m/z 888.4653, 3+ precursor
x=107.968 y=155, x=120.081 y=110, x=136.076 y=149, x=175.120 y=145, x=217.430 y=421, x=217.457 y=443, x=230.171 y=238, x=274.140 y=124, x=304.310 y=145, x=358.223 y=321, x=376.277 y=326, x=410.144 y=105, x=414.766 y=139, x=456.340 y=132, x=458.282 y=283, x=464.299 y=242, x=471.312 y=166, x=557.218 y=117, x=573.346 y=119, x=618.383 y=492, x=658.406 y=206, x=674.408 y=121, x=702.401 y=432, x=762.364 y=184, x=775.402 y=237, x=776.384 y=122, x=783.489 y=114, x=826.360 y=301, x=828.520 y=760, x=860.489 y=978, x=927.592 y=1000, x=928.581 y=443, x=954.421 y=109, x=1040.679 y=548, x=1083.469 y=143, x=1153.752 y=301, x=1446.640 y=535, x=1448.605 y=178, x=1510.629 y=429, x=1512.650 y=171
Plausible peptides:
1. (tmt)-QIFPIVIIPTNDEQPEM(ox)FMR, probability 60%
2. (tmt)-QIFPIVIIPTNDEQPEMFM(ox)R, probability 40%
Too few site-determining ions to place the modification firmly.
Identified fragments under the best match:
175.120,y1
826.360,y6
954.421,y7
1083.469,y8
1510.629,y12
358.223,b1
471.312,b2
618.383,b3
828.520,b5
927.592,b6
1040.679,b7
1153.752,b8
762.364,y6-CH4SO
1446.640,y12-CH4SO
557.218,internal PTNDE
120.081,imm F
230.171,cleaved tag

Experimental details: The sample is from Rattus norvegicus. Sample details: material: adenohypophysis; multiplexed conditions: negative control and GnRH (gonadorelin) treated. Digestion of the proteins employed trypsin. Fragmentation was carried out by HCD, with Q Exactive HF as the instrument.